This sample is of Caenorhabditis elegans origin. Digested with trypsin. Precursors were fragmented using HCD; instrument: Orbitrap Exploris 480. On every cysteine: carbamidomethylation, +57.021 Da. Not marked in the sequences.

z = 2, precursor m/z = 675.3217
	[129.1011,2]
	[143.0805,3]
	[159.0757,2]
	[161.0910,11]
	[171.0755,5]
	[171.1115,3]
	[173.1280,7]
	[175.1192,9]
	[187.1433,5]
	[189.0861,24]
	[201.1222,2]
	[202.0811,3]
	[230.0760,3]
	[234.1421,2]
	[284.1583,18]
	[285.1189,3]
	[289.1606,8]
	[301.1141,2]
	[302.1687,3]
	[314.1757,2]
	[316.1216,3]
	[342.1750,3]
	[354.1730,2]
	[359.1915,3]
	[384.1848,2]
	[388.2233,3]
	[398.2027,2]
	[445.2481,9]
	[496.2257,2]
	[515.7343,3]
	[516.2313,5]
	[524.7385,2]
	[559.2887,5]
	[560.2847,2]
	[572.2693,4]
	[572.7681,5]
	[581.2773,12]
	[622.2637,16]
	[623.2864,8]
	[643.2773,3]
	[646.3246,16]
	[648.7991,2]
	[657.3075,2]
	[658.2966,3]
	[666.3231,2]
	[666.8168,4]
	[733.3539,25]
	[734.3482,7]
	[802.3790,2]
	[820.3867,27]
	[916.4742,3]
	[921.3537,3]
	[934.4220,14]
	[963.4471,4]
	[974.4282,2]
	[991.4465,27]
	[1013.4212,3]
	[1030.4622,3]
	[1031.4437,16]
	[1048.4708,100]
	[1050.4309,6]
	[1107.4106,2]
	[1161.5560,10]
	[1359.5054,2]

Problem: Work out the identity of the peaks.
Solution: 175.1192 y1 +R, 289.1606 y2 +N, 388.2233 y3 +V, 445.2481 y4 +G, 559.2887 y5 +N, 646.3246 y6 +S, 733.3539 y7 +S, 820.3867 y8 +S, 934.4220 y9 +N, 991.4465 y10 +G, 496.2257 y10++, 1048.4708 y11 +G, 524.7385 y11++, 1161.5560 y12 +I, 581.2773 y12++, 189.0861 b2 +TS, 302.1687 b3 +I, 359.1915 b4 +G, 802.3790 y8-H2O, 974.4282 y10-NH3, 1030.4622 y11-H2O, 1031.4437 y11-NH3, 515.7343 y11-H2O++, 516.2313 y11-NH3++, 572.2693 y12-H2O++, 572.7681 y12-NH3++, 171.0755 b2-H2O, 284.1583 b3-H2O, 398.2027 b5-H2O, 161.0910 a2, 666.3231 prec-H2O++, 666.8168 prec-NH3++, 171.1115 int. IG, 173.1280 int. SI-CO, 201.1222 int. SI, 202.0811 int. NS, 316.1216 int. GGNS, 342.1750 int. IGGN

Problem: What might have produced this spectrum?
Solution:
- TSIGGNSSSNGVNR, probability 99%